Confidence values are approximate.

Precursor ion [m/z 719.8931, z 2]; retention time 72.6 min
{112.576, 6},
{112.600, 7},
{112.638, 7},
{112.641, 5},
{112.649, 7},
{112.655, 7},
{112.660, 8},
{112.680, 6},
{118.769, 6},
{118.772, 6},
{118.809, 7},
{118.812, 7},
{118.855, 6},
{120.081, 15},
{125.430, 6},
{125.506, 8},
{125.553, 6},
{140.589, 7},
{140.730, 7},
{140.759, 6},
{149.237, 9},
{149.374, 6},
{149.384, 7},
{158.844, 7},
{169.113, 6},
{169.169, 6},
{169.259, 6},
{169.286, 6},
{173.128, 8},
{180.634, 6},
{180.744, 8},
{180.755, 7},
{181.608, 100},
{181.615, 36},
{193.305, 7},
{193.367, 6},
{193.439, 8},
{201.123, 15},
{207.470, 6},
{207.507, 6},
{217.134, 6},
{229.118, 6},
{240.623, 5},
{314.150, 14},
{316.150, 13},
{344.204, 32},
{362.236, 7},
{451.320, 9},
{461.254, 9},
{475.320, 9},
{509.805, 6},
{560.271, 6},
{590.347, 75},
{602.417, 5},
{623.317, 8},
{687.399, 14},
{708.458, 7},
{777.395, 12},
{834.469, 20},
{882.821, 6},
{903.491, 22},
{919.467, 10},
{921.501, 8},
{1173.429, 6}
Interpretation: (+304.21)-GIDPFSLDALS 99%
Intensity explained: 28%; Cleavages seen: 6 of 10; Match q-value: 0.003; Source protein: T-complex protein 1 subunit zeta (CCT6A, P40227); Protein positions: 296-306; Protein's organism: Homo sapiens; Neutral mass: 1437.772 Da; Order not shown by the fragments: L7-S11
Fragment ions: 120.081 (imm(F)), 201.123 (y2-H2O+), 316.150 (internal-SLD), 362.236 (b1+), 475.320 (b2+), 560.271 (internal-PFSLD), 590.347 (b3+), 687.399 (b4+), 834.469 (b5+), 903.491 (b6-H2O+), 921.501 (b6+)

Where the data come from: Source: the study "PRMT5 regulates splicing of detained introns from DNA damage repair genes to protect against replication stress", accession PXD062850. The specimen is from Homo sapiens. Sample conditions: material: Merkel cell carcinoma cells. Digestion protease: trypsin. Setup: Orbitrap Eclipse, HCD.